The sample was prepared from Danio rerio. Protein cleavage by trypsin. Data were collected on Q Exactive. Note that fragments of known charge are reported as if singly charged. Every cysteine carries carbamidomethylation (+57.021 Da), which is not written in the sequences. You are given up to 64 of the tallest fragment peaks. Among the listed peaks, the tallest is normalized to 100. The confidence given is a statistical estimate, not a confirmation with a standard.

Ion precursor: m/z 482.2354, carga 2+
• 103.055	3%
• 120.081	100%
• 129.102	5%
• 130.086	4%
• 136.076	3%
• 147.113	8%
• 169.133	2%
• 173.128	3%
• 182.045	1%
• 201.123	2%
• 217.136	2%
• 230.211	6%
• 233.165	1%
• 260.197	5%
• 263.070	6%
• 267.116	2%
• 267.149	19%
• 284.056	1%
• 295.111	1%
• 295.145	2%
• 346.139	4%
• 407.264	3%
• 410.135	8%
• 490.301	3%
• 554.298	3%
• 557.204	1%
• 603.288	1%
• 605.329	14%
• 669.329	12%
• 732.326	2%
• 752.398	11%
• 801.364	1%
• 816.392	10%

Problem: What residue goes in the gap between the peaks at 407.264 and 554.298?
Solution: The gap comes to 147.034. The residue that fits is methionine (M) with oxidation, residue mass 147.035.

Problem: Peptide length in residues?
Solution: Residue count: 7.

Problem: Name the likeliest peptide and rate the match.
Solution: FFDM(ox)FLK
P(correct): 99%

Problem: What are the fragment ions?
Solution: 120.08 [imm F], 129.10 [y1-H2O], 130.09 [y1-NH3], 147.11 [y1], 260.20 [y2], 263.07 [int DM(ox)], 267.12 [int M(ox)F-CO], 267.15 [a2], 295.11 [int M(ox)F], 295.15 [b2], 407.26 [y3], 410.14 [int FDM(ox)], 490.30 [y4-CH4SO], 554.30 [y4], 557.20 [b4], 605.33 [y5-CH4SO], 669.33 [y5], 752.40 [y6-CH4SO], 816.39 [y6]

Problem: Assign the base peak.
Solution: Ion: imm F. m/z: 120.081. Corresponds to the immonium ion of phenylalanine.

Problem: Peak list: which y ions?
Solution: y1, y2, y3, y4, y5 and y6.

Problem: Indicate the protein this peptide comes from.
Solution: Ryanodine receptor 1 (ryr1b, A0A8M6YTI2), residues 4110 to 4116; the same sequence is also encoded elsewhere (other genes: 5).